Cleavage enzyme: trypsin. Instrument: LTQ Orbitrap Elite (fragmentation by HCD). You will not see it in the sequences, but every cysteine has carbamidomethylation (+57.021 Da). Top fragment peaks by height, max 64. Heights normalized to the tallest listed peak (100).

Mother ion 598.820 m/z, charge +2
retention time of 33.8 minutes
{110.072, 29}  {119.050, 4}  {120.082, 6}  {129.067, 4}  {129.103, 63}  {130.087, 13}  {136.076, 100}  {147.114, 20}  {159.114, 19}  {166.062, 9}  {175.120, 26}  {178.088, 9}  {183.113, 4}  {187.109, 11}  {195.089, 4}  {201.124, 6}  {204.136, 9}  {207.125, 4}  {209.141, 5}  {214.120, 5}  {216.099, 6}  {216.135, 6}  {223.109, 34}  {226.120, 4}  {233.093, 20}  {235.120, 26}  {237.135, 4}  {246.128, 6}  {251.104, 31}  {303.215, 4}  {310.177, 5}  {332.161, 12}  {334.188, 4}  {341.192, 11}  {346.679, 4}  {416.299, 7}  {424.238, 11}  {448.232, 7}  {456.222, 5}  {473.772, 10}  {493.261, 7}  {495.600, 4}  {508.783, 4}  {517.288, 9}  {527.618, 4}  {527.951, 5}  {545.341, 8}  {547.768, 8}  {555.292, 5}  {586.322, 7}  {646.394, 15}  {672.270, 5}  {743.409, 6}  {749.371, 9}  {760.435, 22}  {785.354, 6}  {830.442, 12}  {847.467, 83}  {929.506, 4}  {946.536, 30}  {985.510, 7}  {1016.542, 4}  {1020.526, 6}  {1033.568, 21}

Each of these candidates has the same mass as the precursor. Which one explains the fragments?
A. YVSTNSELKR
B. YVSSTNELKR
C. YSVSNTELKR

C, peptide YSVSNTELKR.

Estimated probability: 0.99
Fragment assignments: immonium Y 136.08, y7 847.47, a2 223.11, b2 251.10, y8 946.54, y1 175.12, y6 760.44, y9 1033.57, b2-H2O 233.09, internal-SV-CO 159.11, y5 646.39, b3-H2O 332.16, y7-NH3 830.44, internal-SV 187.11, y7^2+ 424.24, y8^2+ 473.77, y9^2+ 517.29, y4 545.34, y3 416.30, internal-NT 216.10, y6-NH3 743.41, y8-NH3 929.51, y9-NH3 1016.54, y2 303.22
Probably co-isolated: SKPHVNIGTIGHVDHGK (3+), giving y1 147.11, y2 204.14, b2 216.14, y3 341.19, y4 456.22, y5 555.29, y7 749.37, y10 1020.53